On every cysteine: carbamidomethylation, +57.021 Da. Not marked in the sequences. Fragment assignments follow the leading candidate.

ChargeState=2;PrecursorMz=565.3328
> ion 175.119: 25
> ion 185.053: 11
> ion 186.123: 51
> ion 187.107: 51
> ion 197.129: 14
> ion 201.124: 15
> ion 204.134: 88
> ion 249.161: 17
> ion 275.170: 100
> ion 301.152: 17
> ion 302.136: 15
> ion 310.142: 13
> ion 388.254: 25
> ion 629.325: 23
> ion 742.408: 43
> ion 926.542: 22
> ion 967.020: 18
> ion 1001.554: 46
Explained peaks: 204.13 y2; 275.17 y3; 388.25 y4; 1001.55 y10; 186.12 b2; 301.15 b3; 629.33 b6; 742.41 b7; 187.11 y2-NH3; 201.12 internal TV
What it could be:
1. KGDTVQIIAGK (confidence 99%)
Modified residues: none
Molecular formula: C49H88N14O16

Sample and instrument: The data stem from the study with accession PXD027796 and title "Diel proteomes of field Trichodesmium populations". Conditions of this sample: organism: Trichodesmium; material: colonies of mixed morphology; setting: open ocean surface, subtropical Atlantic; extract: SDS protein extract, tryptic digest. The enzyme used for digestion was trypsin. What were the spectra measured on? Q Exactive HF.